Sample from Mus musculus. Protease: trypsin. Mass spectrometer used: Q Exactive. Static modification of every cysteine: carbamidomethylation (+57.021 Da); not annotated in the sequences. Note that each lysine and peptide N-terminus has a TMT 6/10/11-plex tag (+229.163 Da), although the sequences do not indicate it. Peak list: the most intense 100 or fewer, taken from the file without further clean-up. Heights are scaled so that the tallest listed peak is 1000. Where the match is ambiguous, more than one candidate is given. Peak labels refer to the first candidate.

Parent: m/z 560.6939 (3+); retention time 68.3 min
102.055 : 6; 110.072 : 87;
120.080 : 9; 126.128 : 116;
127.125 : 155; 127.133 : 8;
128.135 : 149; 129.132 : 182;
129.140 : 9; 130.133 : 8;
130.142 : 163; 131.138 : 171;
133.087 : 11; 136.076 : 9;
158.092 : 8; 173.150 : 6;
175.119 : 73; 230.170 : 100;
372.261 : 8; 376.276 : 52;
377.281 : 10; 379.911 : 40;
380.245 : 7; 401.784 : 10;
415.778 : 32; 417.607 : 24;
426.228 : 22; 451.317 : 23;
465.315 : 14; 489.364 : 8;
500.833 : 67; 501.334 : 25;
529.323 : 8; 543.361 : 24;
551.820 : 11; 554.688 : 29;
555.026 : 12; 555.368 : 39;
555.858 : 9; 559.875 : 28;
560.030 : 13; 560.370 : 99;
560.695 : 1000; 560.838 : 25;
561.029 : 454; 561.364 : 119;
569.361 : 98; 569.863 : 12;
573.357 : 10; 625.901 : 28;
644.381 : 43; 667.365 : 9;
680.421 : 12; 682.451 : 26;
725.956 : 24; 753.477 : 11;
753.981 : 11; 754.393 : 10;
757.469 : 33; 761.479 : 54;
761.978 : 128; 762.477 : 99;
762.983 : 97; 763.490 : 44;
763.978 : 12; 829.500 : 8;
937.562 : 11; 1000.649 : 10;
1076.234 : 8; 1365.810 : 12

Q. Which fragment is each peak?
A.
110.072,imm H
126.128,reporter
127.125,reporter
127.133,reporter
128.135,reporter
129.132,reporter
129.140,reporter
130.133,reporter
130.142,reporter
131.138,reporter
158.092,y1-17
175.119,y1
230.170,intact tag
372.261,b3^2+
415.778,b4^2+
465.315,b5^2+
500.833,b6^2+
501.334,b6^2+ 13C
543.361,y5
554.688,p-18^3+
555.026,p-18^3+ 13C
560.695,p^3+
561.029,p^3+ 13C
561.364,p^3+ 13C2
569.361,b7^2+
569.863,b7^2+ 13C
625.901,b8^2+
680.421,y6
682.451,b9^2+
753.477,b11^2+
753.981,b11^2+ 13C
937.562,y9
1000.649,b6

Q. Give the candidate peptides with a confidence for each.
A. {"GKVSVAHLLAAR": "firm, 99%"}

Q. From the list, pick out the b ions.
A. b3, b4, b5, b6, b7, b8, b9 and b11.